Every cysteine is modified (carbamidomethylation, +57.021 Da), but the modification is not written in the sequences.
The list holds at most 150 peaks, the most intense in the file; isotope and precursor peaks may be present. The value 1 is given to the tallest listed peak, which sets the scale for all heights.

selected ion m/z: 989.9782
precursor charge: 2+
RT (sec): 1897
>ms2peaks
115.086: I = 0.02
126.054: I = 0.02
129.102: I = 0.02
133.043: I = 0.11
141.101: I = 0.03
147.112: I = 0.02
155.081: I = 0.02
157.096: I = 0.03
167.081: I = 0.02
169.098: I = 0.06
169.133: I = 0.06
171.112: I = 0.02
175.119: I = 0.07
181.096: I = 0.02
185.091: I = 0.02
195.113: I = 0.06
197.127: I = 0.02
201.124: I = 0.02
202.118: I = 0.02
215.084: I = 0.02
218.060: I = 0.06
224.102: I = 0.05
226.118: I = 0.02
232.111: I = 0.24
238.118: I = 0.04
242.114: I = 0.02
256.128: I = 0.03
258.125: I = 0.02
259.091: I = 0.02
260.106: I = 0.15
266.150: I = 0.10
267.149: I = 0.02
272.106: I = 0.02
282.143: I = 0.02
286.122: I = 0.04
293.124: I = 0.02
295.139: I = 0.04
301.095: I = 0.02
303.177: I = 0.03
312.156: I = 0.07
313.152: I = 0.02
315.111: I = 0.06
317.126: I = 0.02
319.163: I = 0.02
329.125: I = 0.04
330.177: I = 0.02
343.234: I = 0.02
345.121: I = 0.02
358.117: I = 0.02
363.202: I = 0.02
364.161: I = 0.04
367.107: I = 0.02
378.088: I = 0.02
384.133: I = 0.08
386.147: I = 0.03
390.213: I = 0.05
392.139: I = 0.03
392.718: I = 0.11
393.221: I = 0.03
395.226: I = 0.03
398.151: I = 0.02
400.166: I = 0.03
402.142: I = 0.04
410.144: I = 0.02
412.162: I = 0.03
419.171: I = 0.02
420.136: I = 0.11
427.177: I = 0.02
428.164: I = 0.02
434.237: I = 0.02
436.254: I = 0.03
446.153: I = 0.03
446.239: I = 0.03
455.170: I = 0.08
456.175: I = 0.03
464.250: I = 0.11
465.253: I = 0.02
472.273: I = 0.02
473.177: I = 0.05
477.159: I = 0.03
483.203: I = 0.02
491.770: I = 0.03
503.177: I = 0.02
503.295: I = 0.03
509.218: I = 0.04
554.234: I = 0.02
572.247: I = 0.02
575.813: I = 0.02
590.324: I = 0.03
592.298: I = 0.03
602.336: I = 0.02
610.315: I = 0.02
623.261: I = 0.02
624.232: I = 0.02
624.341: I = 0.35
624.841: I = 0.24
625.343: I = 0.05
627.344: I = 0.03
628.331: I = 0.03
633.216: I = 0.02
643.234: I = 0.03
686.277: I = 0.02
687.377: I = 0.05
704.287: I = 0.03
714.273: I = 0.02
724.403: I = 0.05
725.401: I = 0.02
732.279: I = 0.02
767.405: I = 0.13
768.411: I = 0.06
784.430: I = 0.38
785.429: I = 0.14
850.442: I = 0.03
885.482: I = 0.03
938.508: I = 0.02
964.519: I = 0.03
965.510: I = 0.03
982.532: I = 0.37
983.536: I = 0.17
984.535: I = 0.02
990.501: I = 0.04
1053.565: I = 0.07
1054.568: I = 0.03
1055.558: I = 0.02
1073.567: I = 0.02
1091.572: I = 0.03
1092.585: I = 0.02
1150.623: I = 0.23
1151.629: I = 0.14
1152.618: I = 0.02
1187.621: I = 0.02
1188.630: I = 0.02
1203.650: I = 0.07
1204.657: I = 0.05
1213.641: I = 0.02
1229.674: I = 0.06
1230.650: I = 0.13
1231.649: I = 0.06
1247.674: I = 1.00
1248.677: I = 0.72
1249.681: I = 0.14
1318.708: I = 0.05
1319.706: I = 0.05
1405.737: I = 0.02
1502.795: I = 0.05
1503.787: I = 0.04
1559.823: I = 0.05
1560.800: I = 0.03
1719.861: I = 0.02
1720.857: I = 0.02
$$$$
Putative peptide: CVCGPSAPPAPTPPSLSQR (99%)
Mods: only the fixed ones; Monoisotopic mass: 1977.9401 Da; Mass error: +0.9 ppm; Explained intensity: 75%; Bonds covered: 17 of 18; Measured neutral mass: 1977.942 Da; Stretches of unproven order: C1-V2
Ion assignments:
y(1)	175.119
y(2)	303.177
y(3)	390.213
y(4)	503.295
y(5)	590.324
y(6)	687.377
y(7)	784.430
y(8)	885.482
y(9)	982.532
y(9)^2+	491.770
y(10)	1053.565
y(11)	1150.623
y(11)^2+	575.813
y(12)	1247.674
y(12)^2+	624.341
y(13)	1318.708
y(14)	1405.737
y(15)	1502.795
y(16)	1559.823
y(17)	1719.861
b(2)	260.106
b(3)	420.136
b(4)	477.159
b(7)	732.279
y(7)-17	767.405
y(9)-18	964.519
y(9)-17	965.510
y(12)-18	1229.674
y(12)-17	1230.650
b(6)-18	643.234
b(7)-18	714.273
a(1)	133.043
a(2)	232.111
a(3)	392.139
a(7)	704.287
AP-28 internal	141.101
GP internal	155.081
PS-28 internal	157.096
PS-18 internal	167.081
AP internal	169.098
PS internal	185.091
PP internal	195.113
SL internal	201.124
CG internal	218.060
GPS-18 internal	224.102
PSA-18 internal	238.118
GPS internal	242.114
PSA internal	256.128
APP internal	266.150
PPS internal	282.143
GPSA internal	313.152
CGP internal	315.111
VCG internal	317.126
PPAP internal	363.202
PPSL internal	395.226
CGPS internal	402.142
PPAPT internal	464.250
PPAPT internal iso1	465.253
y(12)^2+ iso1	624.841
y(12)^2+ iso2	625.343
y(7)-17 iso1	768.411
y(7) iso1	785.429
y(9) iso1	983.536
y(9) iso2	984.535
y(10) iso1	1054.568
y(11) iso1	1151.629
y(12)-17 iso1	1231.649
y(12) iso1	1248.677
y(12) iso2	1249.681
y(13) iso1	1319.706
y(15) iso1	1503.787
y(17) iso1	1720.857

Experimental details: Sample details: run type: standard. Fragmentation used: HCD. Sample: chemically synthesised peptides.